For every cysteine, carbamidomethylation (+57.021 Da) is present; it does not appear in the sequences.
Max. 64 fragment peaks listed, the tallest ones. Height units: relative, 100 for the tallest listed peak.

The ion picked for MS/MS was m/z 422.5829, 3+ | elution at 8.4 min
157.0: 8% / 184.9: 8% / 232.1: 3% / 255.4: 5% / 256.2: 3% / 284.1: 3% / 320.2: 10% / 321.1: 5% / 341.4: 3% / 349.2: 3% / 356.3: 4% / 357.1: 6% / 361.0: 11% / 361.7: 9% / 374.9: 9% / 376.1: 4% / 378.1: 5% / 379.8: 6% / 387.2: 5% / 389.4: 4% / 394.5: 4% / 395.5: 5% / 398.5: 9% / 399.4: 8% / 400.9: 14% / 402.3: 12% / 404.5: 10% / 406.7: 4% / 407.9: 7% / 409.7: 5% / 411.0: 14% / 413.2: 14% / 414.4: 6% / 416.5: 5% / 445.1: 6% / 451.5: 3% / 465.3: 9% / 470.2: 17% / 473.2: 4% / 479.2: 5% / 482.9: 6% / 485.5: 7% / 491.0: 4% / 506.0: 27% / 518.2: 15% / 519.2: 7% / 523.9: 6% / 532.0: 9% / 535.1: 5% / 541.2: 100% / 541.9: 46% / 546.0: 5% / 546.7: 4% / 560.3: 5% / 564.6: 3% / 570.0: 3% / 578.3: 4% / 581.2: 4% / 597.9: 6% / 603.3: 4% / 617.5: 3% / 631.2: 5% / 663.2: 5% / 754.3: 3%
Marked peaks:
ion	m/z
a2	157.0
b8++	374.9
y4-NH3	402.3
y9++	470.2
y10++	506.0
y5	518.2
y5 13C	519.2
y11++	541.2
y7	754.3
Top hit: ALAAGKHVVSANK - 0.99
Monoisotopic mass: 1264.7252 Da | Mass error: +1.3 ppm | Cleavages seen: 5 of 12 | Protein's organism: Trichococcus patagoniensis

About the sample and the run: The sample comes from Trichococcus patagoniensis. Recorded for this sample: strain: DSM 18806T; material: cells; treatment: growth at 30 °C; extract: French press lysate, in-gel tryptic digest; fraction: gel slice b. The peptides result from digestion with trypsin. For these measurements the instrument was LTQ Orbitrap and fragmentation was done by CID. Fragments were measured at unit resolution, so match them within 0.5 m/z.